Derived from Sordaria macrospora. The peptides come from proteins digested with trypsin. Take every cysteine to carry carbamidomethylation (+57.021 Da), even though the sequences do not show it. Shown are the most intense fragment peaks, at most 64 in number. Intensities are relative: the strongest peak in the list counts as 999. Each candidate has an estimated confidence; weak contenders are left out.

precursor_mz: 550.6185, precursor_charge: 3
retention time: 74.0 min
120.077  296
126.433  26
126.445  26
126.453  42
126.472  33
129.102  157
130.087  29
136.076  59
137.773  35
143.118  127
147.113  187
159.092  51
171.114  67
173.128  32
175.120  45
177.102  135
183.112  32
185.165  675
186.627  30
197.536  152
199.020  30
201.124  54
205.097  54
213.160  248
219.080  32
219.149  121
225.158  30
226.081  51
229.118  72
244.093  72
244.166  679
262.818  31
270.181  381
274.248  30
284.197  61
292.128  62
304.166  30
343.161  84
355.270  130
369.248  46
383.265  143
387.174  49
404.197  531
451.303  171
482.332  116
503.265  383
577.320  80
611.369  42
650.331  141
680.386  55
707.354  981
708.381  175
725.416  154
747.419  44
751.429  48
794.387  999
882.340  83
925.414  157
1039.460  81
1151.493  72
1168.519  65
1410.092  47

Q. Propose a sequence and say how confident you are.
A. VLGLVENMSGFVCPK
Confidence in the match: 99%

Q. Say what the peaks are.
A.
129.102  y1-H2O
130.087  y1-NH3
143.118  internal-LG-CO
147.113  y1
171.114  internal-LG
177.102  internal-GF-CO
185.165  a2
201.124  internal-VE-CO
205.097  internal-GF
213.160  b2
219.080  internal-MS
226.081  internal-EN-H2O
229.118  internal-VE
244.093  internal-EN
244.166  y2
270.181  b3
284.197  internal-LGL
292.128  internal-SGF
304.166  internal-GFV
343.161  internal-VEN
355.270  a4
383.265  b4
387.174  y3-NH3
404.197  y3
482.332  b5
503.265  y4
611.369  b6
650.331  y5
707.354  y6
725.416  b7
794.387  y7
925.414  y8
1039.460  y9
1151.493  y10-NH3
1168.519  y10

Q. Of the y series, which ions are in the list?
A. y1, y2, y3, y4, y5, y6, y7, y8, y9 and y10.

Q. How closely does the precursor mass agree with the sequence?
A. Theoretical m/z = 550.6178, thus error = +1.2 ppm.